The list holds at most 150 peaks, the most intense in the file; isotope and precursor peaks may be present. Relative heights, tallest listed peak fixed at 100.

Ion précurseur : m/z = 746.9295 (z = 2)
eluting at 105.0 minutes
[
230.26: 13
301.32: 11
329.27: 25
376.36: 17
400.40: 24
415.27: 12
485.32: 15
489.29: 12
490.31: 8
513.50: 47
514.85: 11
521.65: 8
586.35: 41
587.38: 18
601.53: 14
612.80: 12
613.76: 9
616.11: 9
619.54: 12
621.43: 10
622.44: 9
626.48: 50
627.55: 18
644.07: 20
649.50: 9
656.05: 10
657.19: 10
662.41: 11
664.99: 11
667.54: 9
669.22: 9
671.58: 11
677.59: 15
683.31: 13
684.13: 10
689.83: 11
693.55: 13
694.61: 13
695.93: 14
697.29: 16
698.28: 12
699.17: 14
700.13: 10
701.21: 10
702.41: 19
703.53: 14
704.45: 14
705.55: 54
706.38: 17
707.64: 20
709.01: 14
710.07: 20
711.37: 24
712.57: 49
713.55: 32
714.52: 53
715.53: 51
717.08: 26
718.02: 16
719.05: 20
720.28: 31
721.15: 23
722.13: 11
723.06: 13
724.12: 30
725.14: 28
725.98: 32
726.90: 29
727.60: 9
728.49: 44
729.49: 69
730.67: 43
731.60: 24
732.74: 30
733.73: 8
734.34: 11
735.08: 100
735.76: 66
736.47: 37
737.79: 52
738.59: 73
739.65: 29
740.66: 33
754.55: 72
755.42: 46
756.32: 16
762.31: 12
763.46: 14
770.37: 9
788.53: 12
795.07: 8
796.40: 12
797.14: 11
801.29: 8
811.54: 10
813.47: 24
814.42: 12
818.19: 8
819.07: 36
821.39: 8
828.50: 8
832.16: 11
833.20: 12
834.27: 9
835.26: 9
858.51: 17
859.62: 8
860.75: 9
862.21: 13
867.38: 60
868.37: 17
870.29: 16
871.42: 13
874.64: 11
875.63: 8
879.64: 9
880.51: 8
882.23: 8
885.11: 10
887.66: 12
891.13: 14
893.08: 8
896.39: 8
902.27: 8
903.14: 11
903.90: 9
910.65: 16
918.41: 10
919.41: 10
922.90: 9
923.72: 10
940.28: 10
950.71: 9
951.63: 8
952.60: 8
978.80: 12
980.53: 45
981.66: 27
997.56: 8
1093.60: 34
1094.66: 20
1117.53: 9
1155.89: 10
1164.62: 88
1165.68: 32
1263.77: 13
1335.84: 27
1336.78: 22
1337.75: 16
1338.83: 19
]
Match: [+229.1629]-VALLIGNMNYR, near certain
PTMs: a TMT 6/10/11-plex tag on the N-terminus | Chemical formula: C64[13C]4H114N17[15N]O17S | Calculated monoisotopic mass: 1491.8435 Da | Error: +0.7 ppm | Explained intensity: 22% | Bonds covered: 7 of 10 | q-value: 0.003 | Source protein: Mucosa-associated lymphoid tissue lymphoma translocation protein 1 (MALT1, Q9UDY8) | Position in protein: 344-354 | Order taken from the database: M8-R11
Fragment ions: 697.29 = y5+, 754.55 = y6+ +G, 867.38 = y7+ +I, 980.53 = y8+ +L, 1093.60 = y9+ +L, 1164.62 = y10+ +A, 329.27 = b1+ +[+229.1629]-V, 400.40 = b2+ +A, 513.50 = b3+ +L, 626.48 = b4+ +L, 910.65 = b7+ +IGN, 301.32 = a1+, 485.32 = a3+, 737.79 = p-H2O++, 627.55 = b4+ M+1, 868.37 = y7+ M+1, 981.66 = y8+ M+1, 1094.66 = y9+ M+1, 1165.68 = y10+ M+1

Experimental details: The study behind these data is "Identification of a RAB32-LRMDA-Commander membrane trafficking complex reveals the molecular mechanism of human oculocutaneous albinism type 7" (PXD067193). Species: Homo sapiens. The study identifies LRMDA as a Commander (Retriever) binding protein that links Commander to RAB32, and tests its role in melanosome biogenesis and oculocutaneous albinism type 7. GFP-trap interactomes of GFP-LRMDA (wild type and point mutants) versus GFP in RPE1-hTERT cells, and of GFP-VPS26C in MNT1 melanocytes, were quantified with TMT multiplexed proteomics. Conditions of this sample: material: GFP-trap pulldown from cultured cells; treatment: GFP-trap pull-down; method: TMT 10plex, high-pH fractionated, SPS-MS3, Proteome Discoverer result file. Proteolysis was carried out with trypsin. Ions fragmented via CID. Fragments were measured at unit resolution, so match them within 0.5 m/z.